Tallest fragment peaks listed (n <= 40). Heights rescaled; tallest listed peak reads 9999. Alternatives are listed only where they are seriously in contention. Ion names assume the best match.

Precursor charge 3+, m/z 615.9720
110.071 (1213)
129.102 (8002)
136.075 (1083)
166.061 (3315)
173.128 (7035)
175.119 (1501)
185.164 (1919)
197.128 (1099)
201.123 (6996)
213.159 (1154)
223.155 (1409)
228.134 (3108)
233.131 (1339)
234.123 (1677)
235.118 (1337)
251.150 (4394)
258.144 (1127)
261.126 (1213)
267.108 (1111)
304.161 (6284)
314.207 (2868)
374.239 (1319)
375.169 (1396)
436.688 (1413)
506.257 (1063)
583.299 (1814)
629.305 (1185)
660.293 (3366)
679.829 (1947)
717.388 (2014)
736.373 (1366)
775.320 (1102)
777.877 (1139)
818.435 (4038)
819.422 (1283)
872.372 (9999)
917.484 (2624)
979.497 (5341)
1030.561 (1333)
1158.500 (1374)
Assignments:
ion	m/z
y1 +R	175.119
y2 +E	304.161
y6	660.293
y7 +D	775.320
y8 +P	872.372
y8^2+	436.688
y12^2+	629.305
y13^2+ +T	679.829
y14^2+ +L	736.373
b3 +AGV	228.134
b4 +M[Oxidation]	375.169
internal TVG	258.144
internal LTV	314.207
Candidate: AGVM[Oxidation]LTVGTKPDGSPDER
ID confidence: 0.99
Also possible: none
Monoisotopic mass: 1844.8938 Da; Error: +0.2 ppm; Protein: Transient receptor potential cation channel subfamily V member 2 (TRPV2, Q9Y5S1); Protein's organism: Homo sapiens; Observed mass: 1844.894 Da; Order not shown by the fragments: A1-V3, V7-K10, G13-D16

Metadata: The origin of the sample is Homo sapiens. Proteolytic enzyme: trypsin. Fragmented by HCD.